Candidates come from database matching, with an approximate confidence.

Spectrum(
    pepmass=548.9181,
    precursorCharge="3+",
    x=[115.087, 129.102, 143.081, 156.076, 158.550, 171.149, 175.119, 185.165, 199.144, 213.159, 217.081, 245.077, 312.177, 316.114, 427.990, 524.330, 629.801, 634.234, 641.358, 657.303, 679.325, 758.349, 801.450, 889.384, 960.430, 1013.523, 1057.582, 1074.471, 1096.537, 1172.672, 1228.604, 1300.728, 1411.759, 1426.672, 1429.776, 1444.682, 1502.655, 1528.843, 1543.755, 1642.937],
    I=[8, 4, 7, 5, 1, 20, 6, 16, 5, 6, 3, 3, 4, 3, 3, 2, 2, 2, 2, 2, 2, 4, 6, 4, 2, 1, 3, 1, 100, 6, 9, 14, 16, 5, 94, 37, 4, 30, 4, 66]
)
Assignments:
  175.119 y1 +R
  312.177 y2 +H
  657.303 y6
  758.349 y7 +T
  889.384 y8 +M
  960.430 y9 +A
  1074.471 y10 +N
  629.801 y12^2 +AL
  1502.655 y14 +DE
  143.081 b2 +AA
  115.087 a2
Rank 1: AADEALNAMTSNGSHR (strong)
PTMs: none
Chemical formula: C64H105N23O26S
Mass error: +0.2 ppm
Bond coverage: 9 of 15
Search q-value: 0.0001
Protein match: Stromal interaction molecule 1 (STIM1, Q13586)
Species: Homo sapiens
Measured neutral mass: 1643.732 Da
Stretches of unproven order: D3-E4, A5-L6, S11-S14

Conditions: Sample source (organism): Homo sapiens. Conditions of this sample: strain: HCT116; material: cells; treatment: DSP crosslinking; extract: immunoprecipitation, on-bead tryptic digest. Enzymatic digestion was performed using trypsin. The peptides were measured on Q Exactive Plus. Where isotope peaks gave a fragment's charge, it was converted to its singly charged m/z.